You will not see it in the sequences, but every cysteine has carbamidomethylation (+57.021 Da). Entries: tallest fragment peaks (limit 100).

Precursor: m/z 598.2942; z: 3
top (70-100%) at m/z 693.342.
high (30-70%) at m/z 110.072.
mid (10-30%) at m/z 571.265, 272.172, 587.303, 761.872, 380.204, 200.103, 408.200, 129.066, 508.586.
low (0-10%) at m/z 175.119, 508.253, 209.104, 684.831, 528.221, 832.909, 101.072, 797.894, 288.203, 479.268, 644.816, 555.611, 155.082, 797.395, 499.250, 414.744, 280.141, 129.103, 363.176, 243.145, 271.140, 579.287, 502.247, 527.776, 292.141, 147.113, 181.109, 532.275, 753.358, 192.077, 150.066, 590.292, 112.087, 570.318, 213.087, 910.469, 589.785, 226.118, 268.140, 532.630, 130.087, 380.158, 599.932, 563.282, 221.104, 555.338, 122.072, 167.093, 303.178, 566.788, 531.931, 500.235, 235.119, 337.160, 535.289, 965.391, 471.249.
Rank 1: GAAAHPDSEEQQQRLR (confidence 99%)
Elemental formula: C72H117N27O27; Error: -0.3 ppm; Observed mass: 1791.861 Da; Stretches of unproven order: S8-E9, Q11-R14
Fragment annotation: 693.34 y11++, 110.07 imm(H), 587.30 y9++, 761.87 y12++, 380.20 a5, 200.10 b3, 408.20 b5, 129.07 b2, 175.12 y1, 209.10 int. AH, 684.83 y11-NH3++, 832.91 y14++, 101.07 a2, 797.89 y13++ iso1, 288.20 y2, 479.27 y7++, 644.82 y10++, 555.61 y14+++, 797.40 y13++, 414.74 y6++, 280.14 int. AAH, 243.15 a4, 271.14 b4, 579.29 y15+++, 181.11 int. AH-CO, 753.36 y12-NH3++, 112.09 imm(R-NH3), 213.09 int. PD, 555.34 y4-NH3, 531.93 y13+++, 235.12 int. HP, 965.39 b10

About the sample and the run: The analysed material came from Homo sapiens. Fragmentation used: HCD.